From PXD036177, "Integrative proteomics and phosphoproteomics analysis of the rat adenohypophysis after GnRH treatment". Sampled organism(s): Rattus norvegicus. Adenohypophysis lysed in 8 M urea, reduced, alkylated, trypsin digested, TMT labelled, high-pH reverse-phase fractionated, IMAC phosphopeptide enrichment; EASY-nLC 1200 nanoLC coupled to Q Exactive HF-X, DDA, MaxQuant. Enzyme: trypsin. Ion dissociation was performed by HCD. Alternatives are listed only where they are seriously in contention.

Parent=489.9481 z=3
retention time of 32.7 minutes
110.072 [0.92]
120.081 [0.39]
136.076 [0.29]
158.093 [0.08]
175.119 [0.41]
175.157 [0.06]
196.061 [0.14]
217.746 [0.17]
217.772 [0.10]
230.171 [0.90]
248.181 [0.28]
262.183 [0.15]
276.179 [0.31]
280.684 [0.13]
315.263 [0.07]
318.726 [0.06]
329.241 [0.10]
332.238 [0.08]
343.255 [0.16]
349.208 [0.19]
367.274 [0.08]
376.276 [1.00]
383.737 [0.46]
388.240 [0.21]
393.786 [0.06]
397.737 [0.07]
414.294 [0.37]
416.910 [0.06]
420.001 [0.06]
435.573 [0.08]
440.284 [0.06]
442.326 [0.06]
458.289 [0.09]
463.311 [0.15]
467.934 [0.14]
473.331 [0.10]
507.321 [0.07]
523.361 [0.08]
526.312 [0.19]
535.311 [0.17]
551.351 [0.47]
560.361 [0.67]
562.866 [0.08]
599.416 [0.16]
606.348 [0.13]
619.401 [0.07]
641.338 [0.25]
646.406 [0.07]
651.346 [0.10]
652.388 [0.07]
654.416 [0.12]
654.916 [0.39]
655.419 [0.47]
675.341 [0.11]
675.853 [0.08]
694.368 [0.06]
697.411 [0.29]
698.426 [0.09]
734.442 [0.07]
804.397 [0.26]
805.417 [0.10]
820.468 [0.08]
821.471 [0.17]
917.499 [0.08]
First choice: (tmt)-LAHLYDTLHR
Confidence: very high, 99%
Also possible: none found
Chemical formula: C64[13C]4H107N18[15N]O17; Precursor mass error: +1.9 ppm; Intensity explained: 37%; Cleavages seen: 7 of 9; From protein: Dedicator of cytokinesis 9 (Dock9, F1LSM8); Protein positions: 1777-1786; Residues whose order the peaks leave open: T7-H9
Interpreted peaks: 110.07 (Imm-H), 136.08 (Imm-Y), 158.09 (y1-NH3), 175.12 (y1), 230.17 (whole tag), 276.18 (b3^2+), 315.26 (a1), 343.26 (b1), 414.29 (b2), 523.36 (a3), 526.31 (y4), 551.35 (b3), 641.34 (y5), 804.40 (y6)